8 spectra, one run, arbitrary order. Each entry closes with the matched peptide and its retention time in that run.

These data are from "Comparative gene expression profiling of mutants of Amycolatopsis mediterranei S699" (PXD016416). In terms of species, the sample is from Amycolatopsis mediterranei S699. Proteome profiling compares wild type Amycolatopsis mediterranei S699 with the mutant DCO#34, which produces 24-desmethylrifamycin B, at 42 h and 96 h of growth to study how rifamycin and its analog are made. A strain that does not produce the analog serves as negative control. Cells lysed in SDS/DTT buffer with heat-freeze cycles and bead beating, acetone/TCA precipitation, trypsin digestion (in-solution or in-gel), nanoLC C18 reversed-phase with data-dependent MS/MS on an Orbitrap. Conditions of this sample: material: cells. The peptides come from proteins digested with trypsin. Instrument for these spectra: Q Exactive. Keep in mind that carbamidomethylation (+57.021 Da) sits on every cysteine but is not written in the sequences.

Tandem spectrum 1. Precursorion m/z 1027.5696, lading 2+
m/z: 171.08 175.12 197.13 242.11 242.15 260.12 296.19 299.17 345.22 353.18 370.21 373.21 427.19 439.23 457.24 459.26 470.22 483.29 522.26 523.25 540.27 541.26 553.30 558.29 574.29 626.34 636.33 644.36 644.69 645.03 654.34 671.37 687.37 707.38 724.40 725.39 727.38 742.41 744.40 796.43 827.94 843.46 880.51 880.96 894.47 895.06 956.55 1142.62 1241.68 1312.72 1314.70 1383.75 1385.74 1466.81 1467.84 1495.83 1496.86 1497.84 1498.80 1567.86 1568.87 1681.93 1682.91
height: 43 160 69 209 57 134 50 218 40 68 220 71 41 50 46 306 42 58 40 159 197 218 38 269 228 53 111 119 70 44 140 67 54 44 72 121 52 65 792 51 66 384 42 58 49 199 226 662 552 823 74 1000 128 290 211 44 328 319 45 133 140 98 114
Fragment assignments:
175.12 → y1
345.22 → y3
459.26 → y4
574.29 → y5
687.37 → y6
744.40 → y7
843.46 → y8
956.55 → y9
1142.62 → y11
1241.68 → y12
1312.72 → y13
1383.75 → y14
1496.86 → y15
1567.86 → y16
1681.93 → y17
260.12 → b3
373.21 → b4
558.29 → b6
671.37 → b7
742.41 → b8
727.38 → y7-NH3
171.08 → b2-H2O
242.11 → b3-H2O
470.22 → b5-NH3
540.27 → b6-H2O
541.26 → b6-NH3
654.34 → b7-NH3
724.40 → b8-H2O
725.39 → b8-NH3
796.43 → b9-NH3
242.15 → int. AAV
299.17 → int. ALN
370.21 → int. ALNA
1568.87 → y16 isotope
Call: TSALNALAAVDALVGIDNVAR, very high, 99%
RT: 69.7 min

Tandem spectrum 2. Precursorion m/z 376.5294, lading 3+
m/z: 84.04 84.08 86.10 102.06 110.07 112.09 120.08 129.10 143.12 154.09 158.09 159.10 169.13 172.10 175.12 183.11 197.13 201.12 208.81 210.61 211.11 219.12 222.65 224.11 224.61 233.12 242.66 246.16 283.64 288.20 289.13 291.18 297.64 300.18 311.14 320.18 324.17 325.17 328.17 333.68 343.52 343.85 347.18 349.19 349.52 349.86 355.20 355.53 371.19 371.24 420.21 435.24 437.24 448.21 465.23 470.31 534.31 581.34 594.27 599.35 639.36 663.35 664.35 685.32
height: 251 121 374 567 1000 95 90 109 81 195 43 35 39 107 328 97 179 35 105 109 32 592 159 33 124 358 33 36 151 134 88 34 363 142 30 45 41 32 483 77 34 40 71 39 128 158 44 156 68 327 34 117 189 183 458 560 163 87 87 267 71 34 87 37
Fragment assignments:
175.12 → y1
435.24 → y3
534.31 → y4
663.35 → y5
328.17 → b3
465.23 → b4
233.12 → b4++
594.27 → b5
297.64 → b5++
347.18 → b6++
158.09 → y1-NH3
371.24 → y3-CH4SO
470.31 → y4-CH4SO
599.35 → y5-CH4SO
311.14 → b3-NH3
448.21 → b4-NH3
224.11 → b4-H2O++
224.61 → b4-NH3++
289.13 → b5-NH3++
300.18 → a3
437.24 → a4
355.20 → p-CH4SO+++
84.04 → imm E-H2O
86.10 → imm L/I
102.06 → imm E
110.07 → imm H
112.09 → imm R-NH3
Call: RGNHEVM(+15.99)IR, very high, 99%
RT: 22.6 min

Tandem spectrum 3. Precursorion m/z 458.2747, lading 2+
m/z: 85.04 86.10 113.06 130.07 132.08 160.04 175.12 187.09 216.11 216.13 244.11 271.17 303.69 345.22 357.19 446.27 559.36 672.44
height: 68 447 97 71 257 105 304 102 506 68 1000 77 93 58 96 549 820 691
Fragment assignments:
175.12 → y1
345.22 → y3
446.27 → y4
559.36 → y5
672.44 → y6
244.11 → b2
357.19 → b3
271.17 → y5-H2O++
216.11 → a2
86.10 → imm L/I
Call: GWLLTVAR, very high, 99%
RT: 45.8 min

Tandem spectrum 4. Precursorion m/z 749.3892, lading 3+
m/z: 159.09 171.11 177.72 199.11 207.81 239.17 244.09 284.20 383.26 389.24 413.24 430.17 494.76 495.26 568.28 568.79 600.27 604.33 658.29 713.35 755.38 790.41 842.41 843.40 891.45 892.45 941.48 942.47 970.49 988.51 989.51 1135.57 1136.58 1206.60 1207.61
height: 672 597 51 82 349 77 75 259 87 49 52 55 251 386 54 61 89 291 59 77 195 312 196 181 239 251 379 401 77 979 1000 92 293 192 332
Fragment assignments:
389.24 → y3
604.33 → y5
790.41 → y6
891.45 → y7
988.51 → y8
494.76 → y8++
1135.57 → y9
568.28 → y9++
1206.60 → y10
171.11 → b2
284.20 → b3
383.26 → b4
755.38 → b7
941.48 → b8
970.49 → y8-H2O
199.11 → int. PT
244.09 → int. DQ
413.24 → int. ALVE
430.17 → int. DQW
600.27 → int. PTWSQ
159.09 → imm W
892.45 → y7 isotope
989.51 → y8 isotope
Call: VALVEDQWVAFPTWSQLEK, very high, 99%
RT: 56.0 min

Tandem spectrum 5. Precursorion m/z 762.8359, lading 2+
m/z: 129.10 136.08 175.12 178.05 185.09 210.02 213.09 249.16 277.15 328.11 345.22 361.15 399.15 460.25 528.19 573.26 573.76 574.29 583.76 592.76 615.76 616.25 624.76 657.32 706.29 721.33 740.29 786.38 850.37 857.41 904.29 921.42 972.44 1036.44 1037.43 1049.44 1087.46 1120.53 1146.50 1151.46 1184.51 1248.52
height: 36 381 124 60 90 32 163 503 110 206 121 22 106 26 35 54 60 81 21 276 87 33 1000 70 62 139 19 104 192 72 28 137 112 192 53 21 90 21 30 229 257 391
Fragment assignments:
175.12 → y1
345.22 → y3
460.25 → y4
574.29 → y5
721.33 → y6
850.37 → y7
1036.44 → y9
1151.46 → y10
1248.52 → y11
624.76 → y11++
706.29 → y12++
277.15 → b2
857.41 → y8-CH4SO
972.44 → y9-CH4SO
1087.46 → y10-CH4SO
1184.51 → y11-CH4SO
592.76 → y11-CH4SO++
615.76 → y11-H2O++
616.25 → y11-NH3++
249.16 → a2
185.09 → int. PD-CO
213.09 → int. PD
328.11 → int. PDD
399.15 → int. PDDA
528.19 → int. PDDAE
136.08 → imm Y
Call: LYPDDAEM(+15.99)NDAVR, very high, 99%
RT: 31.9 min

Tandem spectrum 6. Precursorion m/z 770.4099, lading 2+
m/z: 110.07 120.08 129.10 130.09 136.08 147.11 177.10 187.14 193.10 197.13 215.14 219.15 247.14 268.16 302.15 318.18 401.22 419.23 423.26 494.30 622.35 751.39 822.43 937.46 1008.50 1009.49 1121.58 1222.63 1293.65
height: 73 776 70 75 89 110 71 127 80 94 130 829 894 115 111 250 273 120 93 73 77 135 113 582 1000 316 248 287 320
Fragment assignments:
147.11 → y1
423.26 → y3
494.30 → y4
622.35 → y5
751.39 → y6
822.43 → y7
937.46 → y8
1008.50 → y9
1121.58 → y10
1222.63 → y11
1293.65 → y12
247.14 → b2
318.18 → b3
419.23 → b4
129.10 → y1-H2O
130.09 → y1-NH3
401.22 → b4-H2O
219.15 → a2
187.14 → int. TL-CO
197.13 → int. TL-H2O
215.14 → int. TL
120.08 → imm F
136.08 → imm Y
Call: VFATLADAEQAYLK, very high, 99%
RT: 49.3 min

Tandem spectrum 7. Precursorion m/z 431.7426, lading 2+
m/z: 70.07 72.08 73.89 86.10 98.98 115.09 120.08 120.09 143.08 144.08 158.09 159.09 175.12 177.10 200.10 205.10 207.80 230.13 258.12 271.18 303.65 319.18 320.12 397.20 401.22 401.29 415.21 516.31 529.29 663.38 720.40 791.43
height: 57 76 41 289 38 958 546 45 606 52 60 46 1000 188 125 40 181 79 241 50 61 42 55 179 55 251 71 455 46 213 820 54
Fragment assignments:
175.12 → y1
401.29 → y3
516.31 → y4
663.38 → y5
720.40 → y6
791.43 → y7
143.08 → b2
200.10 → b3
158.09 → y1-NH3
271.18 → y2-NH3
115.09 → a2
177.10 → int. GF-CO
205.10 → int. GF
320.12 → int. GFD
86.10 → imm L/I
120.08 → imm F
Call: AAGFDLLR, very high, 99%
RT: 51.9 min

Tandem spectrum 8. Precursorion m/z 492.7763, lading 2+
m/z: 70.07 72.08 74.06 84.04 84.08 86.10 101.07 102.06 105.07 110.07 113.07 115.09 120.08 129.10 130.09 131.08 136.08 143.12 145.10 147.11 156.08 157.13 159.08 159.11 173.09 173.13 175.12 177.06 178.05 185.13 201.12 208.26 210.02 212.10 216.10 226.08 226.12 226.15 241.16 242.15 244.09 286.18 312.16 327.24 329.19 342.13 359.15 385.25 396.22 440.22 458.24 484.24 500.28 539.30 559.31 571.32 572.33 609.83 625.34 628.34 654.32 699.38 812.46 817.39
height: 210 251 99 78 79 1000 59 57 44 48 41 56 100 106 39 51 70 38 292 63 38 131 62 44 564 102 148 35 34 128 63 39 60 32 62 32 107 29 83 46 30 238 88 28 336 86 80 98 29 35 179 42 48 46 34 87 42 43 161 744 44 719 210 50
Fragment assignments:
175.12 → y1
329.19 → y3
458.24 → y4
571.32 → y5
628.34 → y6
699.38 → y7
812.46 → y8
173.09 → b2
286.18 → b3
312.16 → y3-NH3
440.22 → y4-H2O
396.22 → b5-H2O
74.06 → a1
145.10 → a2
157.13 → int. AL-CO
185.13 → int. AL
242.15 → int. LAG
70.07 → imm P
84.04 → imm E-H2O
86.10 → imm L/I
102.06 → imm E
Call: TALAGIEPGR, very high, 99%
RT: 39.6 min